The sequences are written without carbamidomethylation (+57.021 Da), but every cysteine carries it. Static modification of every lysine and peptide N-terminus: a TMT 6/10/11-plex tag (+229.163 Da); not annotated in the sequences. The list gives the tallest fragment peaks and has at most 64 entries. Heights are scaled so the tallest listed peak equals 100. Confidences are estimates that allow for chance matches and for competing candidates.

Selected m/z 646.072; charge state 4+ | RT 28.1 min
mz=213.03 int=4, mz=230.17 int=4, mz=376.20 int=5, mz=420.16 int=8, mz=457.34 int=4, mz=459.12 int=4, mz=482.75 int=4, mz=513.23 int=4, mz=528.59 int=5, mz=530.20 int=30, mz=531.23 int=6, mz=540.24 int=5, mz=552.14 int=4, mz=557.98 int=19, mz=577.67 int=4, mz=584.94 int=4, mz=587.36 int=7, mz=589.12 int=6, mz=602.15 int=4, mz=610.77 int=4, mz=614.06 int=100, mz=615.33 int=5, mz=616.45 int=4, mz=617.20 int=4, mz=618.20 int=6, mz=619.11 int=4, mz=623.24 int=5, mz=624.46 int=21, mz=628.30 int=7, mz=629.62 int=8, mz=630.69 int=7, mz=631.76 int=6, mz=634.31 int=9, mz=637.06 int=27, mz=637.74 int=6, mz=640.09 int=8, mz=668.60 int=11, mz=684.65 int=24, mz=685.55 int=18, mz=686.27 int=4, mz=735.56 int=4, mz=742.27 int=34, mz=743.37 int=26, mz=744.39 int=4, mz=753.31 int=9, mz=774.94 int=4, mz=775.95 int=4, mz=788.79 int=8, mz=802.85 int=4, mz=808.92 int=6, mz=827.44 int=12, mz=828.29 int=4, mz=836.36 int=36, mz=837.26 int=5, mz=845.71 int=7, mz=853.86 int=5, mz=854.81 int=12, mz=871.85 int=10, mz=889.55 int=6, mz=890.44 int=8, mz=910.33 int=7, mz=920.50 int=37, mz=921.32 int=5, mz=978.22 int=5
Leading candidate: TAGAPDPAWDWQHVGPGYRDR (confidence 99%)
Mods: only the fixed ones
Monoisotopic mass: 2580.2461 Da
Backbone bonds with an ion: 5 of 20
Organism: Homo sapiens
Residues the ladder does not order: T1-G3, P5-D6, W9-R21
Peak identities:
420.16	b7++
459.12	b3
530.20	b4
531.23	b4 13C
557.98	y13+++
614.06	y15+++
684.65	y17+++
742.27	b6
827.44	y13-H2O++
836.36	y13++
871.85	y14++
910.33	b8
920.50	y15++

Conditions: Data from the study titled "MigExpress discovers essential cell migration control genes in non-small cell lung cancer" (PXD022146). Sample from Homo sapiens. Sample details: material: cultured cells (cell lysate); medium: RPMI with 10% FBS. Digestion protease: trypsin. Instrument: Orbitrap Fusion Lumos; fragmentation: CID. Fragments were measured at unit resolution, so match them within 0.5 m/z.